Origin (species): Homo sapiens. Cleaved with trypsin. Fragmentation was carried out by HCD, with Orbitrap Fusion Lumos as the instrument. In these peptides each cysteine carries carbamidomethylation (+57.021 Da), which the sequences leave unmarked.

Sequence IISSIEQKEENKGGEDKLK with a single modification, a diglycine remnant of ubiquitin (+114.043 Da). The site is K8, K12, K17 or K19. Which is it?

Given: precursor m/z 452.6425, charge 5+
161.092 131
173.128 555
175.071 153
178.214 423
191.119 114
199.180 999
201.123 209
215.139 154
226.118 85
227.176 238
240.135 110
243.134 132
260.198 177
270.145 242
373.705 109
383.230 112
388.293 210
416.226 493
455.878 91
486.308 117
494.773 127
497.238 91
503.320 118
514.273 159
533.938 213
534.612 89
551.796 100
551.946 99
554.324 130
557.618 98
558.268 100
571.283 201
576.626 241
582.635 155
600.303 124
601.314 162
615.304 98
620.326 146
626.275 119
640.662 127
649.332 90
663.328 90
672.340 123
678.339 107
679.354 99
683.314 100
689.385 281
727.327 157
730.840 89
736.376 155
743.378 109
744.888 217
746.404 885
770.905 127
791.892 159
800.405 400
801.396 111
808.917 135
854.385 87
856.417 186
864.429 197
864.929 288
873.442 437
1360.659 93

It is K12, and not K8, that fits y9^2 at 551.796 and y11 at 1360.659. The site that agrees with y3 at 388.293, y4 at 503.320 and y6 at 689.385 is K12 and not K17. Putting the modification on K12 matches y2 at 260.198, y3 at 388.293 and y6 at 689.385; putting it on K19 does not. The modified site is K12, giving IISSIEQKEENK[GG]GGEDKLK.

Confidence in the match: 95%
What each peak is: IS-28 internal at 173.128; SS internal at 175.071; a2 at 199.180; IS internal at 201.123; IE-28 internal at 215.139; b2 at 227.176; IE internal at 243.134; y2 at 260.198; y7^2 at 373.705; b4-18 at 383.230; y3 at 388.293; y8^2 at 494.773; y4 at 503.320; y9^2 at 551.796; y14^3 at 582.635; y15^3 at 620.326; y16^3 at 649.332; y17^3 at 678.339; y6 at 689.385; y12-17^2 at 736.376; y12^2 at 744.888; y7 at 746.404; y13-17^2 at 800.405; y13^2 at 808.917; y14-18^2 at 864.429; y14-17^2 at 864.929; y14^2 at 873.442; y11 at 1360.659